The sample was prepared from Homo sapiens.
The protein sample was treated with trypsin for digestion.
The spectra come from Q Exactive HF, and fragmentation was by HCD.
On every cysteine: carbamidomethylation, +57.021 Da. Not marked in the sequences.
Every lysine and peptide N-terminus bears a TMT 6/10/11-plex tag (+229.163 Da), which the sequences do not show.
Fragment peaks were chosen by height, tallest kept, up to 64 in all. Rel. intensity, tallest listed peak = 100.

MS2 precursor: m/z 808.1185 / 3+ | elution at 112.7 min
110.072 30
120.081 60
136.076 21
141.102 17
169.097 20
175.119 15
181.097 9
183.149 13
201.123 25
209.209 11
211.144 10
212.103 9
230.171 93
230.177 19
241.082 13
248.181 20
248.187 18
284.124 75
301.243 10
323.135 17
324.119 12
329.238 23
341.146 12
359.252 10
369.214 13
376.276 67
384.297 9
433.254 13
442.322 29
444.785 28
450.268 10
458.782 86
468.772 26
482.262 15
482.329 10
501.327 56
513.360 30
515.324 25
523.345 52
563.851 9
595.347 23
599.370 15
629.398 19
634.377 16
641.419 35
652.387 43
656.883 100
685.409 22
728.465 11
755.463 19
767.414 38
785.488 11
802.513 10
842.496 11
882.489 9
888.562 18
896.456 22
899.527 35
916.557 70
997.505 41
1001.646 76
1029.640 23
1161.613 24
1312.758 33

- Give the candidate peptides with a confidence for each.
  RLFVGNLPADITEDEFK
ID confidence: near certain, 99%
Other possibilities: nothing close

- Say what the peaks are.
  120.08 → imm(F)
141.10 → internal-PA-CO
169.10 → internal-PA
183.15 → internal-LP-CO
211.14 → internal-LP
230.17 → cleaved tag
284.12 → internal-PAD
359.25 → y1-NH3
376.28 → y1
450.27 → b6-NH3²⁺
458.78 → b6²⁺
482.33 → b2-NH3
515.32 → b7²⁺
523.35 → y2
563.85 → b8²⁺
599.37 → b9²⁺
629.40 → b3-NH3
634.38 → y3-H2O
652.39 → y3
656.88 → b10²⁺
728.47 → b4-NH3
767.41 → y4
785.49 → b5-NH3
802.51 → b5
888.56 → a6
896.46 → y5
899.53 → b6-NH3
916.56 → b6
997.51 → y6
1001.65 → a7
1029.64 → b7
1312.76 → b10